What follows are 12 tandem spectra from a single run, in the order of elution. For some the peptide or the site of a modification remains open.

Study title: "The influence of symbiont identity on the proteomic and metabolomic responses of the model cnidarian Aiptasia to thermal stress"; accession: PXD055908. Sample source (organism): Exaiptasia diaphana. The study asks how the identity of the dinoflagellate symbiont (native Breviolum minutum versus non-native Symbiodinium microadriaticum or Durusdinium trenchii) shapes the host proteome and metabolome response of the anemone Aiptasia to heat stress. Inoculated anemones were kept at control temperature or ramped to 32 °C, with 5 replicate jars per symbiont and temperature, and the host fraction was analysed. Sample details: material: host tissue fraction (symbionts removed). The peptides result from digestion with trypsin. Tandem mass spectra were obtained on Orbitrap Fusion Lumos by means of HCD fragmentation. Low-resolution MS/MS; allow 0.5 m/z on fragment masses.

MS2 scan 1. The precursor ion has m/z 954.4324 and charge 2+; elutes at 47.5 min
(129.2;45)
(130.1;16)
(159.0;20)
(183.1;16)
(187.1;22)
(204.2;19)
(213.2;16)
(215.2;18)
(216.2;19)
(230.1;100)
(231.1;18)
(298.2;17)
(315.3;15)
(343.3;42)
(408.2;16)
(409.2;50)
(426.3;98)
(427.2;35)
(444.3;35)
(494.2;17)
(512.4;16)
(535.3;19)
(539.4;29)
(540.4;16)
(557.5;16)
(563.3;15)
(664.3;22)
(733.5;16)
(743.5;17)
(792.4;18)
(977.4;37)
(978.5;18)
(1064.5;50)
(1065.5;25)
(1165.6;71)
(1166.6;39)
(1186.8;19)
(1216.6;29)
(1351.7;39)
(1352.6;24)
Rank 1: DNLTLWTSGQQEDE[Carbamidomethyl]SK
P(correct): 40%
Could also be: DNLTLWTSGQQED[Carbamidomethyl]ESK (confidence 30%); anything else (confidence 30%)
Fragment matches (top candidate): y1-H2O (129.2), imm(W) (159.0), b2-NH3 (213.2), y2-H2O (216.2), b2 (230.1), a3 (315.3), b3 (343.3), b4-H2O (426.3), b4-H2O iso1 (427.2), b4 (444.3), y4 (535.3), b5-H2O (539.4), b5 (557.5), y5 (664.3), b6 (743.5), y6 (792.4), y8 (977.4), y8 iso1 (978.5), y9 (1064.5), y9 iso1 (1065.5), y10 (1165.6), y10 iso1 (1166.6), a11 (1216.6), y11 (1351.7), y11 iso1 (1352.6)

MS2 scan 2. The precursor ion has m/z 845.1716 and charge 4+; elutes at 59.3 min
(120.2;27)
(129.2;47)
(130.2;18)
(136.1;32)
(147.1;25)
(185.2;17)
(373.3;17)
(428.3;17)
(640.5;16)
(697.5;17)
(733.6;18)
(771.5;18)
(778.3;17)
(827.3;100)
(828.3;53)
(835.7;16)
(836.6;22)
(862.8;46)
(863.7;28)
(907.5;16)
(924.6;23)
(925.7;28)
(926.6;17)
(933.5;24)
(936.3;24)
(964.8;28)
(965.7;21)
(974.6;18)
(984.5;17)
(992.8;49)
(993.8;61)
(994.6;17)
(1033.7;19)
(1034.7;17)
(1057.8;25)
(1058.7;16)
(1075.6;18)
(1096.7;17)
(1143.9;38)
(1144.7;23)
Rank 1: EKYGIDATNVGDEGGFAPNIQENREGLELLK with an M+1 precursor
P(correct): 80%
Could also be: anything else (confidence 20%)
Fragment matches: imm(F) (120.2), y1-H2O (129.2), imm(Y) (136.1), y1 (147.1), y3 (373.3), b16++ or y14++ (827.3), y15++ or b17++ (862.8), y16++ (936.3), y17++ (964.8), b9-H2O (974.6), y18++ (992.8), y19++ (1057.8), y21++ (1143.9)

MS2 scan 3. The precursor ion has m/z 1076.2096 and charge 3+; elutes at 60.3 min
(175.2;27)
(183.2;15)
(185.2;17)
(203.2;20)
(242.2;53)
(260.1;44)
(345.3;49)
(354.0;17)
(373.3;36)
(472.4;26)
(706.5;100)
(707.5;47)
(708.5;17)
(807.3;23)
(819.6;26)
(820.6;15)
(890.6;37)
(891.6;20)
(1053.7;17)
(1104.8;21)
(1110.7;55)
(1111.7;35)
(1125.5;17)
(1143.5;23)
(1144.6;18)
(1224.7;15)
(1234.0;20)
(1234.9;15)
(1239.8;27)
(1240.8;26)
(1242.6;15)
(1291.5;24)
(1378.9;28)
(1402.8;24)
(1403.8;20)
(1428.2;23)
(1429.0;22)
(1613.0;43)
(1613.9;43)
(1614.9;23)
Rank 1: TTGIVMDSGDGVSH[Carbamidomethyl]TVPIYEGYALPHAILR
P(correct): 35%
Could also be: anything else (confidence 65%)
Fragment matches: y1 (175.2), b2-H2O (185.2), b2 (203.2), b3-H2O (242.2), b3 (260.1), a4 (345.3), y6++ (354.0), b4 (373.3), y4 or b5 (472.4), y6 (706.5), y6 iso1 (707.5), y7 (819.6), y7 iso1 (820.6), y8 (890.6), y8 iso1 (891.6), y9 (1053.7), y10 (1110.7), y10 iso1 (1111.7), y20++ (1125.5), y11 (1239.8), y11 iso1 (1240.8), y12 (1402.8), y12 iso1 (1403.8), y26++ (1428.2), y14 (1613.0), y14 iso1 (1613.9)

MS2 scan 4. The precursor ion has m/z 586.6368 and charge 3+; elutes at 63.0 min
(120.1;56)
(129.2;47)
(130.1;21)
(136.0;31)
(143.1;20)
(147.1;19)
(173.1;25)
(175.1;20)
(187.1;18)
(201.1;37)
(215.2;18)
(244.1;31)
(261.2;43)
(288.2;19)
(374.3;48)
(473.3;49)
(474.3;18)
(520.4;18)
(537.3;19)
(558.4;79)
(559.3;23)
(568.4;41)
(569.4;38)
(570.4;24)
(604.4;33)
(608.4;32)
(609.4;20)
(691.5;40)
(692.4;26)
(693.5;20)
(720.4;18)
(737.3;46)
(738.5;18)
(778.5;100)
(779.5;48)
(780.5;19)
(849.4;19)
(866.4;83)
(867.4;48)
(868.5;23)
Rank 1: KNFFAEEISSMVLNK with an M+1 precursor
P(correct): 99%
Taxon: Exaiptasia diaphana
Fragment matches: imm(F) (120.1), y1-H2O (129.2), y1 (147.1), a2 (215.2), y2 (261.2), y3 (374.3), y4 (473.3), y4 iso1 (474.3), b4 (537.3), y5 (604.4), b5 (608.4), y6 (691.5), b6-NH3 (720.4), b6 (737.3), b6 iso1 (738.5), y7 (778.5), y7 iso1 (779.5), b7-NH3 (849.4), b7 (866.4), b7 iso1 (867.4)

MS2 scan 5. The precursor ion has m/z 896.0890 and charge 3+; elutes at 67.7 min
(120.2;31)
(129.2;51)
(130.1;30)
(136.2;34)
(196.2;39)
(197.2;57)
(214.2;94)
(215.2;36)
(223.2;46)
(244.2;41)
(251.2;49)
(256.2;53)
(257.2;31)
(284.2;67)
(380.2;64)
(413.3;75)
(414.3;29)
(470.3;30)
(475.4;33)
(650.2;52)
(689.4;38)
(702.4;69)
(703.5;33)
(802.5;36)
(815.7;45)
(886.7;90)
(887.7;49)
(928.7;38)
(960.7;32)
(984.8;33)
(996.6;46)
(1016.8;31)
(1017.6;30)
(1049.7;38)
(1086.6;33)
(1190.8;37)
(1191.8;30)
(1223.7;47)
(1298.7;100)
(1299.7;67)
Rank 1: unidentified

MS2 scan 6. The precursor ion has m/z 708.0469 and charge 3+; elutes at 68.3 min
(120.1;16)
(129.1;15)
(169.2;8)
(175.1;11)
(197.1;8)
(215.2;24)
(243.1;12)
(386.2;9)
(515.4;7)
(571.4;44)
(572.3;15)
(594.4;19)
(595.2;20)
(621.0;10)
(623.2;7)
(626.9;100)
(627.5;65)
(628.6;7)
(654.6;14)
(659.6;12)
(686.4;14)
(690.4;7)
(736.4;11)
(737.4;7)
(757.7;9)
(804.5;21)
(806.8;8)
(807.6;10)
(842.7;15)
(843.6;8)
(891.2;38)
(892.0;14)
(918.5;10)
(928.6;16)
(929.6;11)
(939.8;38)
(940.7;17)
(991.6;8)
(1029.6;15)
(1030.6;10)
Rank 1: ELPPAVEELLTGGKDPLADR with an M+2 precursor
P(correct): 99%
Fragment matches: y1 (175.1), a2 (215.2), b2 (243.1), y10++ (515.4), y5 (571.4), y5 iso1 (572.3), y17+++ (594.4), y18+++ (626.9), y6 (686.4), b7 (736.4), y14++ (757.7), y15++ (806.8), y16++ (842.7), y17++ (891.2), y9 (928.6), y9 iso1 (929.6), y18++ (939.8), y10 (1029.6), y10 iso1 (1030.6)

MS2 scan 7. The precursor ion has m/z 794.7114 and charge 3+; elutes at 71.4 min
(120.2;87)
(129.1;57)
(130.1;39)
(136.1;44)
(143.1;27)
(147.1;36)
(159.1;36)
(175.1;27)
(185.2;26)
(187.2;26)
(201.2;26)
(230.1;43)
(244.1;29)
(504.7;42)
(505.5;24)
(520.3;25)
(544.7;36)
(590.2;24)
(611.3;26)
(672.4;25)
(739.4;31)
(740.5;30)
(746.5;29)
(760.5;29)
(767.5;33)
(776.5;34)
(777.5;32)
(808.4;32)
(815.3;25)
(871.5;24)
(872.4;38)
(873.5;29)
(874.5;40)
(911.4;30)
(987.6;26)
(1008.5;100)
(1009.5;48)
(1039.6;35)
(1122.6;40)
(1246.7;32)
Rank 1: ALNDFGQDWVLNPGDGAFYGPK with an M+1 precursor
P(correct): 90%
Taxon: Exaiptasia diaphana
Fragment matches: imm(F) (120.2), y1-H2O (129.1), imm(Y) (136.1), y1 (147.1), imm(W) (159.1), b2 (185.2), y2 (244.1), y10++ (504.7), a6 (590.2), y5 (611.3), y7 (739.4), b7 (746.5), y9 (911.4), y10 (1008.5), y10 iso1 (1009.5), y11 (1122.6)

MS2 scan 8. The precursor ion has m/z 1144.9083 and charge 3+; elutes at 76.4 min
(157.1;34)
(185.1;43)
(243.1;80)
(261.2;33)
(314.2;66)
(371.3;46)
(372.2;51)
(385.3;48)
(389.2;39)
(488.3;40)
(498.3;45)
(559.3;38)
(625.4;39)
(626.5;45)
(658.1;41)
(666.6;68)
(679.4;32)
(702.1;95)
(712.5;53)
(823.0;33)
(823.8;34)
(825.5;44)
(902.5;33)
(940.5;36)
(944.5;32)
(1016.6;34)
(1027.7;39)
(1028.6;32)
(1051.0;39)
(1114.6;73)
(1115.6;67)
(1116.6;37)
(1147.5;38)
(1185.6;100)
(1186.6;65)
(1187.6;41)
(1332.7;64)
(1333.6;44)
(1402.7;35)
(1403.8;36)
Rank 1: ALEALKEFNEEGALEVLNQFASSDLSHVQNK with an M+2 precursor
P(correct): 90%
Taxon: Exaiptasia diaphana
Fragment matches: a2 (157.1), b2 (185.1), y2-H2O (243.1), y2 (261.2), b3 (314.2), y3-H2O (371.3), b4 (385.3), y3 (389.2), y4 (488.3), b5 (498.3), y5 (625.4), b6 (626.5), b13++ (702.1), y6 (712.5), b15++ (823.0), y7 (825.5), b8 (902.5), y8 (940.5), b9 (1016.6), y9 (1027.7), y19++ (1051.0), y10 (1114.6), y11 (1185.6), y11 iso1 (1186.6), y12 (1332.7), y12 iso1 (1333.6), b13 (1402.7)

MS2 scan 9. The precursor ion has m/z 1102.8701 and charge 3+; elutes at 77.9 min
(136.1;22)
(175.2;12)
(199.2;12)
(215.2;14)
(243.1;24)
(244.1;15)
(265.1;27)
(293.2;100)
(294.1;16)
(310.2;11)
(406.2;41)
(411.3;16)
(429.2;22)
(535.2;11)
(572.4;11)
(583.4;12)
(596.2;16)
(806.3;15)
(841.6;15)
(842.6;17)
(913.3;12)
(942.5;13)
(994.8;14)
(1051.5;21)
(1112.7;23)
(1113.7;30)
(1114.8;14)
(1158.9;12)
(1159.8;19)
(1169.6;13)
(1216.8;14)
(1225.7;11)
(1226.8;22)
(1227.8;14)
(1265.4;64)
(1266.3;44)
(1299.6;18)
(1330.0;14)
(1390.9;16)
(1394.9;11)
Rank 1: YEIIEEPDTDLYTLVINDVTRDDTATYK with an M+1 precursor
P(correct): 85%
Could also be: YEIIEEPDTDLYTLVIN[Deamidated]DVTRDDTATYK (confidence 10%)
Taxon: Exaiptasia diaphana
Fragment matches (top candidate): imm(Y) (136.1), a2 (265.1), b2 (293.2), y2 (310.2), b3 (406.2), y3 (411.3), y5 (583.4), y14++ (806.3), y16++ (913.3), y17++ (994.8), y18++ (1051.5), y10 (1169.6), y21++ (1216.8), y22++ (1265.4), y23++ (1330.0)

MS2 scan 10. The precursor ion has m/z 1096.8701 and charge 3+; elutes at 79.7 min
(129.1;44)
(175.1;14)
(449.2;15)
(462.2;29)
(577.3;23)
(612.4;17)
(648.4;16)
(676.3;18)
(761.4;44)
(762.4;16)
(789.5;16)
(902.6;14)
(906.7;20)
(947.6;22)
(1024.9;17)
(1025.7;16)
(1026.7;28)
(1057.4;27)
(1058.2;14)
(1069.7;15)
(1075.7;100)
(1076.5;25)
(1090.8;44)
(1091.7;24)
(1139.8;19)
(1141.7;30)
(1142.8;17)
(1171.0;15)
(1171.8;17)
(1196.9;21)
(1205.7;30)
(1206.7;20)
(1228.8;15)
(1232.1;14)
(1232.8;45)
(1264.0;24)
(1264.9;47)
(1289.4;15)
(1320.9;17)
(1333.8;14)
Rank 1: KAFDDAIADLDSVDEEGYKDSTLIM[Oxidation]QLLR with an M+1 precursor
P(correct): 99%
Fragment matches: y1 (175.1), b4 (462.2), b5 (577.3), b6 (648.4), y5 (676.3), b7 (761.4), b7 iso1 (762.4), y6 (789.5), y7 (902.6), y15++ (906.7), b9 (947.6), y18++ (1057.4), y20++ (1171.0), y10 (1205.7), y10 iso1 (1206.7), y21++ (1228.8), y22++ (1264.0), y23++ (1320.9), y11 (1333.8)

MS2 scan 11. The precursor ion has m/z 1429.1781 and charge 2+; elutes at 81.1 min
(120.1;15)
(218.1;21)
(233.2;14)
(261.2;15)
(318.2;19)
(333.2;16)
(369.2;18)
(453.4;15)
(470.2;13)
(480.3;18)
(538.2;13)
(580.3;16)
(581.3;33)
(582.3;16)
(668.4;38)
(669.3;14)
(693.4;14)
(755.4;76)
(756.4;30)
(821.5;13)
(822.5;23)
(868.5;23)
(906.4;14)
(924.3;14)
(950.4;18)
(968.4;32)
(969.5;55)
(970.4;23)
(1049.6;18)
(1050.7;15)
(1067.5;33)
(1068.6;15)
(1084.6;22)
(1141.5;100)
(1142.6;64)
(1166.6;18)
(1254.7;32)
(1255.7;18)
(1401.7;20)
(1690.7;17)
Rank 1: FLGYTEEQVVSSDFIGDTISSTFDAK with an M+1 precursor
P(correct): 99%
Taxon: Exaiptasia diaphana
Fragment matches: y2 (218.1), a2 (233.2), b2 (261.2), b3 (318.2), y3 (333.2), a4 (453.4), y4 (480.3), y5 (581.3), b5 (582.3), y6 (668.4), y6 iso1 (669.3), b6-H2O (693.4), y7 (755.4), y7 iso1 (756.4), b7-H2O (822.5), y8 (868.5), b8-H2O (950.4), b8 (968.4), y9 (969.5), y9 iso1 (970.4), b9-H2O (1049.6), b9 (1067.5), b9 iso1 (1068.6), y10 (1084.6), y11 (1141.5), y11 iso1 (1142.6), b10 (1166.6), y12 (1254.7), y12 iso1 (1255.7), y13 (1401.7), y16 (1690.7)

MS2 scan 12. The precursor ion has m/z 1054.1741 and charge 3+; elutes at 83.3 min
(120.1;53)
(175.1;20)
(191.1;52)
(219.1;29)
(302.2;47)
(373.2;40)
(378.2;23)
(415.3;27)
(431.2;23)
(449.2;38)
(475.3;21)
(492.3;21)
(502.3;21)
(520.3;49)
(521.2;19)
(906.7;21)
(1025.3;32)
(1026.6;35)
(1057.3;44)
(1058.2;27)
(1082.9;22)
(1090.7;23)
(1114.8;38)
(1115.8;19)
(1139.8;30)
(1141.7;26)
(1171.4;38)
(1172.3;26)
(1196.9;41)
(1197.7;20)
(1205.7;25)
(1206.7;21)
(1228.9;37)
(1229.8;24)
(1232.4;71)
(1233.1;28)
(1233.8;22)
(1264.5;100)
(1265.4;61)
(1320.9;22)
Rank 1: AFDDAIADLDSVDEEGYKDSTLIM[Oxidation]QLLR with an M+1 precursor
P(correct): 99%
Fragment matches: imm(F) (120.1), y1 (175.1), a2 (191.1), b2 (219.1), b4-H2O (431.2), b4 (449.2), a5 (492.3), y8++ or b5-H2O (502.3), b5 (520.3), b5 iso1 (521.2), y15++ (906.7), b19-H2O++ (1026.6), y18++ (1057.3), y9 (1090.7), y19++ (1114.8), y20++ (1171.4), y10 (1205.7), y10 iso1 (1206.7), y21++ (1228.9), b23-H2O++ (1233.8), y22++ (1264.5), y23++ (1320.9)